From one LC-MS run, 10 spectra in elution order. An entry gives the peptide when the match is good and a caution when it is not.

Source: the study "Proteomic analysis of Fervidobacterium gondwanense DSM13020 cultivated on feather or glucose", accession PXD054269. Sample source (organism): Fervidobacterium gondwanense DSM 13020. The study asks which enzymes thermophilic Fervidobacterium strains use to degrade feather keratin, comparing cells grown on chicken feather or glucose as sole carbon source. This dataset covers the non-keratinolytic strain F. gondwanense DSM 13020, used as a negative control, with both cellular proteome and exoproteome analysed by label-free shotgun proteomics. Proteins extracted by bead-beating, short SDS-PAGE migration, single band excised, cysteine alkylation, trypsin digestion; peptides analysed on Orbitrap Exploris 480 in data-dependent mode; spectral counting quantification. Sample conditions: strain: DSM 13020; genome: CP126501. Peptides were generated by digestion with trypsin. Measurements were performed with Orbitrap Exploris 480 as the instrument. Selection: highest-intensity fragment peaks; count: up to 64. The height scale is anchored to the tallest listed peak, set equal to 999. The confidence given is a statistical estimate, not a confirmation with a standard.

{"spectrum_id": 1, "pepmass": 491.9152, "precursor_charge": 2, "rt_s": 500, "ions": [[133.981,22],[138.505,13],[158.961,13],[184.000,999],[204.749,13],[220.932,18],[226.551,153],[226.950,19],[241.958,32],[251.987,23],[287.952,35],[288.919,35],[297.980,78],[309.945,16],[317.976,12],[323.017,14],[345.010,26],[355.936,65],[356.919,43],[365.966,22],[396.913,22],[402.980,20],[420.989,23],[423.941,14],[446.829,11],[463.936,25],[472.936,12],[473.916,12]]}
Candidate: unassigned
Neutral mass: 981.816 Da

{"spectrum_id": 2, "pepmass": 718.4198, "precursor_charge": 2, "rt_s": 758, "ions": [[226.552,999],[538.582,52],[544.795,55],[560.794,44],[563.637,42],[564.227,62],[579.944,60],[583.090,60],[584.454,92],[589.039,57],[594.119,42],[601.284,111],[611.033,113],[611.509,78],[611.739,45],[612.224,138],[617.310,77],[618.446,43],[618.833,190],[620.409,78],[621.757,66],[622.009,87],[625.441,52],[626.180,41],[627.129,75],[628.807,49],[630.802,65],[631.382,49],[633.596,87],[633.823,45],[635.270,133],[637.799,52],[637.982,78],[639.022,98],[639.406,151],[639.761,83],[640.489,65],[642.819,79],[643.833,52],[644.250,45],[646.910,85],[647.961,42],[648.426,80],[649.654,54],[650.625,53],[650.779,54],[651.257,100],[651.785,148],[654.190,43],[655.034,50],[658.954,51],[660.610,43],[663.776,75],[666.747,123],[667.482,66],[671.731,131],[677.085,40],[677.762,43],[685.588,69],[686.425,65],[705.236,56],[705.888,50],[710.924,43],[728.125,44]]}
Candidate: no reliable match
Neutral mass: 1434.825 Da

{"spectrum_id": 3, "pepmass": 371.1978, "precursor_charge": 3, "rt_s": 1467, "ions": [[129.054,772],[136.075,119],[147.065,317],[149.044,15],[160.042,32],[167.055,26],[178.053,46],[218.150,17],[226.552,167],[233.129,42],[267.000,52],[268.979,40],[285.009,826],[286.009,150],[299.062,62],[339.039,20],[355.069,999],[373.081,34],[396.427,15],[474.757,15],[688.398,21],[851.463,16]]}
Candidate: YPYDLNKAK, probability 0.90
Mods: none | Monoisotopic mass: 1110.5710 Da | Precursor error: +0.5 ppm | Bond coverage: 4 of 8 | Neutral mass: 1110.572 Da
Matched peaks: 218.150 (y2 +AK) | 688.398 (y6) | 851.463 (y7 +Y) | 474.757 (y8++ +P) | 233.129 (a2) | 136.075 (immonium Y)

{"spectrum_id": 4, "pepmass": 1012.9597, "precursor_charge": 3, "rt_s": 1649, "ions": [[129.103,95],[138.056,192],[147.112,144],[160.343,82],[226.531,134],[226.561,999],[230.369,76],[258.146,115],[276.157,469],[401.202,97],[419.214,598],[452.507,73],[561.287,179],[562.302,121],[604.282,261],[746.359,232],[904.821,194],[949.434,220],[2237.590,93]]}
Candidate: not identified
Neutral mass: 3035.857 Da

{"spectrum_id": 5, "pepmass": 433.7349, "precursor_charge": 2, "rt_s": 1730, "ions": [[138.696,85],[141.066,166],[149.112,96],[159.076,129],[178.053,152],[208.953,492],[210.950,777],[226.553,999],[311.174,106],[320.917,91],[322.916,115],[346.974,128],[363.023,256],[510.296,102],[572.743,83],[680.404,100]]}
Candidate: ADGLYTVK, probability 0.70
Neutral mass: 865.455 Da
Matched peaks: 510.296 (y4) | 680.404 (y6 +GL) | 159.076 (a2)

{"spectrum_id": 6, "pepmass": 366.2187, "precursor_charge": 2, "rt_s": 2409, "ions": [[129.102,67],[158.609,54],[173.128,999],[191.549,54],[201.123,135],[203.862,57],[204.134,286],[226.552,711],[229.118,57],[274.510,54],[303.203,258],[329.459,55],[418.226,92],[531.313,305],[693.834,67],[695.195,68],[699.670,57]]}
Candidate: SILDVGK, probability 0.85
Mods: none | Monoisotopic mass: 730.4225 Da | Precursor error: +0.5 ppm | Bond coverage: 4 of 6 | Neutral mass: 730.423 Da
Matched peaks: 204.134 (y2 +GK) | 303.203 (y3 +V) | 418.226 (y4 +D) | 531.313 (y5 +L) | 201.123 (b2 +SI) | 129.102 (y1-H2O) | 173.128 (a2) | 229.118 (internal LD)

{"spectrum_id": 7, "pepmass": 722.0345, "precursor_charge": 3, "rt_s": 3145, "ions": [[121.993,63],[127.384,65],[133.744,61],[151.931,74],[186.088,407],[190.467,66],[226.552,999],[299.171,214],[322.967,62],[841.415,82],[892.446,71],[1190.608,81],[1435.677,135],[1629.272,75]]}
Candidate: GQLIAFVGEAQGTGTSQDKEK, probability 0.90
Mods: none | Monoisotopic mass: 2163.0808 Da | Precursor error: +0.4 ppm | Bond coverage: 5 of 20 | Neutral mass: 2163.082 Da
Matched peaks: 892.446 (y8) | 1435.677 (y14) | 841.415 (y16++ +FV) | 186.088 (b2 +GQ) | 299.171 (b3 +L)

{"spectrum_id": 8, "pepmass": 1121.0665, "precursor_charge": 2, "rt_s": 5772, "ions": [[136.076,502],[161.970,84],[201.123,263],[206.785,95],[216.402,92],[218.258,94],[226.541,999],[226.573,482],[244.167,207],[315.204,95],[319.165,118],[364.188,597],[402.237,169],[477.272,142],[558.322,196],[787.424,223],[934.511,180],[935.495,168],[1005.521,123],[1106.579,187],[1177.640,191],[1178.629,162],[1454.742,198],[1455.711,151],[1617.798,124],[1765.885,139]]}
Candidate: SLYIFYYNATAFSAAGVSAPK, probability 0.99
Mods: none | Monoisotopic mass: 2240.1154 Da | Precursor error: +1.4 ppm | Bond coverage: 14 of 20 | Neutral mass: 2240.118 Da
Matched peaks: 244.167 (y2 +PK) | 315.204 (y3 +A) | 402.237 (y4 +S) | 558.322 (y6 +GV) | 787.424 (y9 +SAA) | 934.511 (y10 +F) | 1005.521 (y11 +A) | 1106.579 (y12 +T) | 1177.640 (y13 +A) | 1454.742 (y15 +YN) | 1617.798 (y16 +Y) | 201.123 (b2 +SL) | 364.188 (b3 +Y) | 477.272 (b4 +I) | 136.076 (immonium Y)

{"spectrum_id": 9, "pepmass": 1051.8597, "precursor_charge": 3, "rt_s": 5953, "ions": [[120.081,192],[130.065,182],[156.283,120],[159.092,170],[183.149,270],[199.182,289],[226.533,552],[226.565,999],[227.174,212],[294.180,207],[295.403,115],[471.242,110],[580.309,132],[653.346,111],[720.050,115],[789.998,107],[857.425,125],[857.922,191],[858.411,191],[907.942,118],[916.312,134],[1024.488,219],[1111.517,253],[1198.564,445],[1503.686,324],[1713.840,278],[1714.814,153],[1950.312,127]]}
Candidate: LLEDLDLNGVAWTPIGTFSSTDLDNTAFK, probability 0.90
Mods: none | Monoisotopic mass: 3152.5554 Da | Precursor error: +0.6 ppm | Bond coverage: 10 of 28 | Neutral mass: 3152.557 Da
Matched peaks: 294.180 (y2 +FK) | 580.309 (y5 +NTA) | 1024.488 (y9) | 1111.517 (y10 +S) | 1198.564 (y11 +S) | 1503.686 (y14 +GTF) | 1713.840 (y16 +PI) | 857.425 (y16++) | 907.942 (y17++ +T) | 227.174 (b2 +LL) | 471.242 (b4 +ED) | 199.182 (a2) | 120.081 (immonium F) | 159.092 (immonium W) | 857.922 (y16++ iso1)

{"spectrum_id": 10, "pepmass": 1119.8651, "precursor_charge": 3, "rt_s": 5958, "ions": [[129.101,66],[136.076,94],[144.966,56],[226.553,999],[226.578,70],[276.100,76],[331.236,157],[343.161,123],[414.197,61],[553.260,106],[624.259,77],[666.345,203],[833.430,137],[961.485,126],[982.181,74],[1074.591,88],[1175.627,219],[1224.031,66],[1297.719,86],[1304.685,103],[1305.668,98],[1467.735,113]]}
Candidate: (-17.03)-QVLDNLTM(+15.99)EKSDLEM(+15.99)QYETLQEELMALK, probability 0.90
Mods: cyclisation to pyroglutamate on the N-terminus, oxidation on M8 and oxidation on M15 | Monoisotopic mass: 3356.5714 Da | Precursor error: +0.6 ppm | Bond coverage: 9 of 27 | Neutral mass: 3356.573 Da
Matched peaks: 331.236 (y3 +ALK) | 833.430 (y7) | 961.485 (y8 +Q) | 1074.591 (y9 +L) | 1175.627 (y10 +T) | 1304.685 (y11 +E) | 1467.735 (y12 +Y) | 553.260 (b5) | 666.345 (b6 +L) | 129.101 (y1-H2O) | 276.100 (internal M(+15.99)Q) | 343.161 (internal LDN) | 136.076 (immonium Y)